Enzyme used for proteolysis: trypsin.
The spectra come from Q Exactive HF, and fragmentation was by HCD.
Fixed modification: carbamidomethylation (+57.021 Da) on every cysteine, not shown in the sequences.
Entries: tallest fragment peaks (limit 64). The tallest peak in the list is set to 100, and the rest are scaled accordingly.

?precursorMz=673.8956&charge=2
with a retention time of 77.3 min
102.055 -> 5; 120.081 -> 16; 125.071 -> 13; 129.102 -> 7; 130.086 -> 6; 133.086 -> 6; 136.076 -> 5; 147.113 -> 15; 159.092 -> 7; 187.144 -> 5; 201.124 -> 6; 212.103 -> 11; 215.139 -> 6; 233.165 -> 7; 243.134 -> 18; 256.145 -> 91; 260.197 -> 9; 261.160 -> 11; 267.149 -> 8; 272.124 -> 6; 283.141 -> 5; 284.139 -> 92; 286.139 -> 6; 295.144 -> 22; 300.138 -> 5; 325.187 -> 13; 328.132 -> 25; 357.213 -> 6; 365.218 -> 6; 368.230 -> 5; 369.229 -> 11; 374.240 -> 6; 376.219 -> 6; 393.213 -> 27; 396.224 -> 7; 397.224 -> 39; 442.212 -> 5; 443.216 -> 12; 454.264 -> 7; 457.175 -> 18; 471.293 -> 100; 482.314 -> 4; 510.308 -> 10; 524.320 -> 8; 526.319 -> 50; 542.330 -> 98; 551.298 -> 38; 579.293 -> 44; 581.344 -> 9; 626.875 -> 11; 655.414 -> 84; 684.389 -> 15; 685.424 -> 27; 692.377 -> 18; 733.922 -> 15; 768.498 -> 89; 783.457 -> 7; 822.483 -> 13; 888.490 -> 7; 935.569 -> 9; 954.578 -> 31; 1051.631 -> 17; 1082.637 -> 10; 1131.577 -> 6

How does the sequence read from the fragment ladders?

At charge 2+, a precursor m/z of 673.8956 gives a neutral mass of 1345.777 Da.

y series, C-terminal residue first, counted from water plus a proton (19.018):
y1 147.113: +128.095 = K
y2 260.197: +113.084 = L/I
y3 374.240: +114.043 = N
y4 471.293: +97.053 = P
y5 542.330: +71.037 = A
y6 655.414: +113.084 = L/I
y7 768.498: +113.084 = L/I
y8 954.578: +186.080 = W
y9 1051.631: +97.053 = P
Final y -> MH+: 295.15 = a gap of unknown composition

b series, read from the N-terminus, beginning at a proton (1.007):
b ion 393.213: +392.206 = a gap of unknown composition
b ion 579.293: +186.080 = W
b ion 692.377: +113.084 = L/I

Sequence with mass gaps: [gap 295.15]PWLLAPNLK. L stands for leucine or isoleucine, which have the same mass.

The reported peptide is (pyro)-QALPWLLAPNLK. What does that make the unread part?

Gap 295.15 -> (pyro)-QAL (295.153)
Peptide mass: 1345.776 Da (calculated).

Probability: 99%
Identified fragments: 129.102 -> y1-H2O | 130.086 -> y1-NH3 | 147.113 -> y1 | 159.092 -> imm(W) | 212.103 -> PN internal | 256.145 -> PW-CO internal | 260.197 -> y2 | 283.141 -> APN internal | 284.139 -> PW internal | 325.187 -> PNL internal | 357.213 -> y3-NH3 | 365.218 -> a4 | 374.240 -> y3 | 393.213 -> b4 | 396.224 -> LAPN internal | 397.224 -> LPW internal | 454.264 -> y4-NH3 | 471.293 -> y4 | 510.308 -> LPWL internal | 526.319 -> y9++ | 542.330 -> y5 | 551.298 -> a5 | 579.293 -> b5 | 581.344 -> PWLLA internal | 655.414 -> y6 | 692.377 -> b6 | 768.498 -> y7 | 954.578 -> y8 | 1051.631 -> y9